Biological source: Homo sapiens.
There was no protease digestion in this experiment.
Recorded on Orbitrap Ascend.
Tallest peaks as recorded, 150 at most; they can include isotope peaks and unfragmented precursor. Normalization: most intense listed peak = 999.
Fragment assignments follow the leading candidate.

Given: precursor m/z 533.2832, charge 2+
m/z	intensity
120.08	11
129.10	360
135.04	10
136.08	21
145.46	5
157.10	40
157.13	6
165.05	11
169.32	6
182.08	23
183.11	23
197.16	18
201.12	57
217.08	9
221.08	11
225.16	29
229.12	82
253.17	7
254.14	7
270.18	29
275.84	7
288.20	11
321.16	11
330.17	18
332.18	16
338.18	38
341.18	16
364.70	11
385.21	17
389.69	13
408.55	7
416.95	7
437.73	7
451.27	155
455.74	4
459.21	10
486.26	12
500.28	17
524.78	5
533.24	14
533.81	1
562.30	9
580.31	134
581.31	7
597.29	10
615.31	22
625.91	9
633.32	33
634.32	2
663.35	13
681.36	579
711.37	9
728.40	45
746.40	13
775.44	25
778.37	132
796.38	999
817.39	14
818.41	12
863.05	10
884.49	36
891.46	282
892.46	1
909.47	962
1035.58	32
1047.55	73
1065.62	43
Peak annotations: 182.08 (y1), 338.18 (y2), 451.27 (y3), 580.31 (y4), 681.36 (y5), 341.18 (y5++), 796.38 (y6), 909.47 (y7), 157.10 (b2), 270.18 (b3), 385.21 (b4), 486.26 (b5), 884.49 (b8), 321.16 (y2-NH3), 562.30 (y4-H2O), 663.35 (y5-H2O), 332.18 (y5-H2O++), 778.37 (y6-H2O), 389.69 (y6-H2O++), 891.46 (y7-H2O), 597.29 (b6-H2O), 129.10 (a2), 201.12 (int LD-CO), 217.08 (int DT), 229.12 (int LD), 330.17 (int LDT), 459.21 (int LDTE), 500.28 (int TELR), 136.08 (imm. Y), 581.31 (y4 iso1), 892.46 (y7-H2O iso1)
Proposed sequence: GVLDTELRY
Match probability: 0.99
Other candidates: none in contention
PTMs: none; Monoisotopic mass: 1064.5502 Da; Precursor error: +1.5 ppm; Backbone bonds with an ion: 7 of 8; Source protein: Protein SON (SON, P18583); Position in protein: 71-79; Taxon: Homo sapiens; Observed mass: 1064.552 Da